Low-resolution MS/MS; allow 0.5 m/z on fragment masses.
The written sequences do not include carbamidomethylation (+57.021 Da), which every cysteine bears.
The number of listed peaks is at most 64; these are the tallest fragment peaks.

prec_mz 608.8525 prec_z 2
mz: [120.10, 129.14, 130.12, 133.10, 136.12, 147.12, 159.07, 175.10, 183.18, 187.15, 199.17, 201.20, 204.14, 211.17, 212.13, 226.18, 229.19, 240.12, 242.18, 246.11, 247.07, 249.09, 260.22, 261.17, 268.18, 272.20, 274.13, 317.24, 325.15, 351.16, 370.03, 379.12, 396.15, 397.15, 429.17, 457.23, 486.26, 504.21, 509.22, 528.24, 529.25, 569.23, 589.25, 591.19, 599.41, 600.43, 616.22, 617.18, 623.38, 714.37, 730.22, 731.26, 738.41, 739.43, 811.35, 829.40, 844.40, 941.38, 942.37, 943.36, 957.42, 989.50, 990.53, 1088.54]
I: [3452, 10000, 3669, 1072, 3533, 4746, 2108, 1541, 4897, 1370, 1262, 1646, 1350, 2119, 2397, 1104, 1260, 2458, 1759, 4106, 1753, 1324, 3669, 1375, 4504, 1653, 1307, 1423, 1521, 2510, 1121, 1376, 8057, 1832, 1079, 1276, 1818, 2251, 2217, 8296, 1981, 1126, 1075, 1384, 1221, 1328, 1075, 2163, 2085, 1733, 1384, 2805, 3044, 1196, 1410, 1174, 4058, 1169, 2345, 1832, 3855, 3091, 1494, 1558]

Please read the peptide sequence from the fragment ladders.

In neutral form, the 2+ precursor at m/z 608.8525 has a mass of 1215.690 Da.

y series, read from the C-terminus, beginning at water plus a proton (19.018):
y1 147.12: +128.10 = K/Q
y2 260.22: +113.10 = L/I
y 714.37: +454.15 = a stretch of undetermined residues
y 829.40: +115.03 = D
y 989.50: +160.10 = C(+57.02)
y 1088.54: +99.04 = V
The last y ion falls 128.16 short of MH+, which corresponds to K/Q

Take a proton (1.007) as the start and read the b series from the N-terminus:
b 616.22: +615.21 = a stretch of undetermined residues
b 731.26: +115.04 = D
b 844.40: +113.14 = L/I
b 957.42: +113.02 = L/I
The gap from the last b ion to the whole peptide (MH+, less water) is 241.27, which corresponds to possibly K/Q + L/I

Across the two ladders, b 616.22 to the complement of y 714.37: 112.89 = L/I

It matches KVCDLDLIIK, which is 1215.690 Da by calculation. The ladders do not distinguish L from I or K from Q.

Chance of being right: 0.99
Identified fragments:
m/z 147.12: y1+
m/z 260.22: y2+
m/z 714.37: y6+
m/z 829.40: y7+
m/z 989.50: y8+
m/z 1088.54: y9+
m/z 616.22: b5+
m/z 731.26: b6+
m/z 844.40: b7+
m/z 957.42: b8+
m/z 129.14: y1-H2O+
m/z 242.18: y2-H2O+
m/z 211.17: b2-NH3+
m/z 486.26: y4+ or b4-NH3+
m/z 990.53: y8+ iso1